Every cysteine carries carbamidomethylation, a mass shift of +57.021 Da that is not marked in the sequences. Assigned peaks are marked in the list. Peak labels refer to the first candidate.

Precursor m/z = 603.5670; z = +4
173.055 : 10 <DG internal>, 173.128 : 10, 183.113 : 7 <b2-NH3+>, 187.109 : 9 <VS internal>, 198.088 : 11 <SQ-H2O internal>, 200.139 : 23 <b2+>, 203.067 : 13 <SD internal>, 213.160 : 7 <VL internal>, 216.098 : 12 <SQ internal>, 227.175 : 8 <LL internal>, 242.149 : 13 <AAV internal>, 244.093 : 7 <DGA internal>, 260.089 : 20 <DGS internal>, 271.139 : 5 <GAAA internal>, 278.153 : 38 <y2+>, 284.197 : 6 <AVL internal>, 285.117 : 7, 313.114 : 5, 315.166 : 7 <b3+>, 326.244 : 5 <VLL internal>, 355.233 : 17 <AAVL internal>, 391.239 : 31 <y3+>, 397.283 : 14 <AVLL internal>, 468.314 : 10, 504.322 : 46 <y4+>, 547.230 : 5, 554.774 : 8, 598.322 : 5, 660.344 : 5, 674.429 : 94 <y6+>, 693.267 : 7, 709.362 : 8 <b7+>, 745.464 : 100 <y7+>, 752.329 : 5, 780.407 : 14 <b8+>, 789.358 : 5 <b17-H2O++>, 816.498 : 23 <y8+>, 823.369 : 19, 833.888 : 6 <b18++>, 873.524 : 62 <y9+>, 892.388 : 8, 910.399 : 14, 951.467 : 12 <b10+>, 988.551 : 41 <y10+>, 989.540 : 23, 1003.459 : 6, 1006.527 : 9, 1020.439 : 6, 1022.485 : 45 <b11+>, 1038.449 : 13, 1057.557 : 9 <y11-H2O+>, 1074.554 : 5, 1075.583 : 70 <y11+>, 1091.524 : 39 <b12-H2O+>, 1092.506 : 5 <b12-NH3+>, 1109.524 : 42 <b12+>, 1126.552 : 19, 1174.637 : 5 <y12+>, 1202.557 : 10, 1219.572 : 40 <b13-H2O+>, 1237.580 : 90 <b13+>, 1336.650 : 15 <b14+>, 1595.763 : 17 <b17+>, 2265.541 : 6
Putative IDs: {"AKDGSIHAGNASQVSDGAAAVLLMK": "99%"}
Chemical formula: C101H171N31O35S
Calculated monoisotopic mass: 2410.2275 Da
Bond coverage: 17 of 24
Protein match: acetyl-CoA C-acyltransferase (SMACR_03432, A0A8S8ZM99)
Species: Sordaria macrospora
Observed mass: 2410.239 Da
Order not fixed by the main ion series: A1-K2, G4-H7, G9-N10, A20-V21, M24-K25

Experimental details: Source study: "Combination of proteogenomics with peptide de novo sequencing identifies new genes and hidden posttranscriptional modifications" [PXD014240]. The specimen is from Sordaria macrospora. Conditions of this sample: strain: R19027 (wild type); genotype: wild type; genome: PRJNA391581; material: mycelium; time: 7 days; medium: BMM liquid medium; method: trypsin digestion, pH 8. Digestion: trypsin.